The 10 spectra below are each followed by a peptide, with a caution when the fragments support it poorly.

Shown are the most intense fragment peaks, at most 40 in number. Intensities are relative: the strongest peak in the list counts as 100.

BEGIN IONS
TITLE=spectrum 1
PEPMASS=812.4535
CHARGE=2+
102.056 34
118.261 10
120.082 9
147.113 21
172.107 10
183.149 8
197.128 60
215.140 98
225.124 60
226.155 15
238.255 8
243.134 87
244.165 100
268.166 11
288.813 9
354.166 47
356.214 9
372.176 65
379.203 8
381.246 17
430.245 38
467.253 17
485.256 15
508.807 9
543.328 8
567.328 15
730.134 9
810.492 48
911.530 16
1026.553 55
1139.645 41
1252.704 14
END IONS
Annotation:
* 147.113 = y1
* 244.165 = y2
* 430.245 = y3
* 543.328 = y4
* 810.492 = y7
* 911.530 = y8
* 1026.553 = y9
* 1139.645 = y10
* 243.134 = b2
* 372.176 = b3
* 485.256 = b4
* 226.155 = y2-H2O
* 225.124 = b2-H2O
* 354.166 = b3-H2O
* 467.253 = b4-H2O
* 102.056 = a1
* 215.140 = a2
* 268.166 = internal PGI
* 567.328 = internal PGILW
Putative IDs:
1. ELELLDTPGILWPK 0.99
Bonds covered: 10 of 13

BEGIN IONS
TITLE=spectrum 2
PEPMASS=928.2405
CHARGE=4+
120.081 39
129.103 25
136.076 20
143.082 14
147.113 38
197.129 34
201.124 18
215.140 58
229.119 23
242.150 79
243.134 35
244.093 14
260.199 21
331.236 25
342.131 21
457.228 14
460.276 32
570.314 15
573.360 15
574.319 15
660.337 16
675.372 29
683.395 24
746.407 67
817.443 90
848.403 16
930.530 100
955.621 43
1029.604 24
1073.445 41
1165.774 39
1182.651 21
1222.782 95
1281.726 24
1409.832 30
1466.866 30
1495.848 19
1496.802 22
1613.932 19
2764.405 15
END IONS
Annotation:
* 147.113 = y1
* 260.199 = y2
* 331.236 = y3
* 460.276 = y4
* 574.319 = y5
* 675.372 = y6
* 746.407 = y7
* 817.443 = y8
* 930.530 = y9
* 1029.604 = y10
* 243.134 = b2
* 570.314 = b5
* 683.395 = b6
* 1182.651 = b10
* 1281.726 = b11
* 1495.848 = b13
* 129.103 = y1-H2O
* 215.140 = a2
* 143.082 = internal AA
* 201.124 = internal LD-CO
* 229.119 = internal LD
* 242.150 = internal LQ
* 244.093 = internal QD
* 342.131 = internal DPE
* 457.228 = internal EEVV
Putative IDs:
1. EILDVIIKEEVVDPEDIDM(ox)LQDLVLAATNEALK 0.98
Bonds covered: 16 of 32

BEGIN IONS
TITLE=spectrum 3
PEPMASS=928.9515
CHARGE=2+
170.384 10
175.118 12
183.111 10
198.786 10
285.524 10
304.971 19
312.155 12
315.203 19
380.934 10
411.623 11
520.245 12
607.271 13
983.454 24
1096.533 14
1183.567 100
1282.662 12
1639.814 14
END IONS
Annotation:
* 175.118 = y1
* 520.245 = y5
* 607.271 = y6
* 983.454 = y9
* 1096.533 = y10
* 1183.567 = y11
* 183.111 = b2-H2O
* 312.155 = b3-H2O
Putative IDs:
1. VTEGSTVSINYVSGSSNR 0.90
Bonds covered: 6 of 17

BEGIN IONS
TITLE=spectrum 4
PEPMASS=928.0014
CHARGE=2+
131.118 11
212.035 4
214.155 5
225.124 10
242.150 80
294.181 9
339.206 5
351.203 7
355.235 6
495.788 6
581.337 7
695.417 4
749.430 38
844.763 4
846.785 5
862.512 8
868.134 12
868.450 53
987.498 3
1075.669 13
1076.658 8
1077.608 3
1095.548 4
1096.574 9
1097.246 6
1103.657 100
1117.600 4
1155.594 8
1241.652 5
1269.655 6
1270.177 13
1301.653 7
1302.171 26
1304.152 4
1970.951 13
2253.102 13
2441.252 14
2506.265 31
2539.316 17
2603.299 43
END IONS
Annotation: no assignments
Putative IDs: not identified

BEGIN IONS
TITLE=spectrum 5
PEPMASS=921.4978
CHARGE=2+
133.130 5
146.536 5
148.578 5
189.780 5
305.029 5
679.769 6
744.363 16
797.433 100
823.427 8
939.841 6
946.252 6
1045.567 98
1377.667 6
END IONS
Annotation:
* 744.363 = b7
Putative IDs:
1. DNVKDTAFKVIADHIR 0.50

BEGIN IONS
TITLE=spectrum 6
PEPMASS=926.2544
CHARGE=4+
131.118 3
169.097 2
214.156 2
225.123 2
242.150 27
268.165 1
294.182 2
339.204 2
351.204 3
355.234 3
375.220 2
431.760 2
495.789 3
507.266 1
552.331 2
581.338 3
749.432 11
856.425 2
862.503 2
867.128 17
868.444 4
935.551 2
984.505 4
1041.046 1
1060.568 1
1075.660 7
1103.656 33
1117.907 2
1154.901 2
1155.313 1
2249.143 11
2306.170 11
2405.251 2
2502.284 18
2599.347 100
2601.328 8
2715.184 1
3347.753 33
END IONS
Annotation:
* 749.432 = y6
* 375.220 = y6++
* 862.503 = y7
* 431.760 = y7++
Putative IDs:
1. AMELSGGSWIWSASLRFVFMLPFLLLLVM(ox)SRK 0.60

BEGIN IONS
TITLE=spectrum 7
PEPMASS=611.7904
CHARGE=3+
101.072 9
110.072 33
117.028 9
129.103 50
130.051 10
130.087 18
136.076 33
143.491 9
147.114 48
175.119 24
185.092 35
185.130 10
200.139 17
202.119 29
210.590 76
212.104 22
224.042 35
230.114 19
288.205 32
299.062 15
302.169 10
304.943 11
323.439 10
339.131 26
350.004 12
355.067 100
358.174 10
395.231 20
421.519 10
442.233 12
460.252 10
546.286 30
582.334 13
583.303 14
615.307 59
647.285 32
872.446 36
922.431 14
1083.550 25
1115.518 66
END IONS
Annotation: no assignments
Putative IDs: unidentified

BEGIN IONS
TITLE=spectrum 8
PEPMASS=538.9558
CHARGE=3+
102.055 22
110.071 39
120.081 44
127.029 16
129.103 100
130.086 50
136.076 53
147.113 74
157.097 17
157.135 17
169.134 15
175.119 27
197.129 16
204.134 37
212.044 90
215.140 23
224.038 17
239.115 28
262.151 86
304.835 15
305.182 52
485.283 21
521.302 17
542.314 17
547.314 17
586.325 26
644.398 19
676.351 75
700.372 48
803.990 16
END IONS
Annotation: no assignments
Putative IDs: none found

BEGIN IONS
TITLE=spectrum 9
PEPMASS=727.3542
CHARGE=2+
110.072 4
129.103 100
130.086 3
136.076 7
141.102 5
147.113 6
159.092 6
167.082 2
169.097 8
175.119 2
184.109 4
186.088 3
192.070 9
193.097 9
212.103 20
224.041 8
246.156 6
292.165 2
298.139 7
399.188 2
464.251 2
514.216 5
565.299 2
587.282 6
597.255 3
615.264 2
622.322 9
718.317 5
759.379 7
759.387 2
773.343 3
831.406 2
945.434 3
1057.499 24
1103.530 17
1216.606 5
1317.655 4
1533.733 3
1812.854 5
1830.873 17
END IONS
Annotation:
* 147.113 = y1
* 292.165 = b2
* 129.103 = y1-H2O
* 130.086 = y1-NH3
* 136.076 = immonium Y
Putative IDs:
1. KYDLAYYTSMAK 0.50

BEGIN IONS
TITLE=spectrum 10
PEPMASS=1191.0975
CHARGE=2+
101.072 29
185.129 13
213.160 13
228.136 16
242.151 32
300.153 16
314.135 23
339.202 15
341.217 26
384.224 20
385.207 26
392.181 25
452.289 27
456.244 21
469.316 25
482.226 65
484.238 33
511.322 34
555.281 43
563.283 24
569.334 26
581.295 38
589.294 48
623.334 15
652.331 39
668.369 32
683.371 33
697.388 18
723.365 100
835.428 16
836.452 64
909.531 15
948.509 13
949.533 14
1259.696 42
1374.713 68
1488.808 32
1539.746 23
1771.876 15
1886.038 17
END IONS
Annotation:
* 589.294 = y6
* 835.428 = y8
* 948.509 = y9
* 1539.746 = y14
* 185.129 = b2
* 385.207 = b4
* 456.244 = b5
Putative IDs:
1. LAAEAGETVTFEDVLFVGGDNVK 0.90
Bonds covered: 7 of 22

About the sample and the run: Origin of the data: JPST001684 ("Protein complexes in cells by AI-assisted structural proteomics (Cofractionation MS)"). Sample origin: Bacillus subtilis subsp. subtilis str. 168. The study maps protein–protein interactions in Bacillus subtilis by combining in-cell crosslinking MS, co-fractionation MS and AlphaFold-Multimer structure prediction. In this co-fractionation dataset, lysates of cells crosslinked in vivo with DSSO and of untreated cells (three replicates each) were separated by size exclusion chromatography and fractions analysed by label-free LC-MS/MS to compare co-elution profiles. The digestion used trypsin. Tandem mass spectra were obtained on Q Exactive.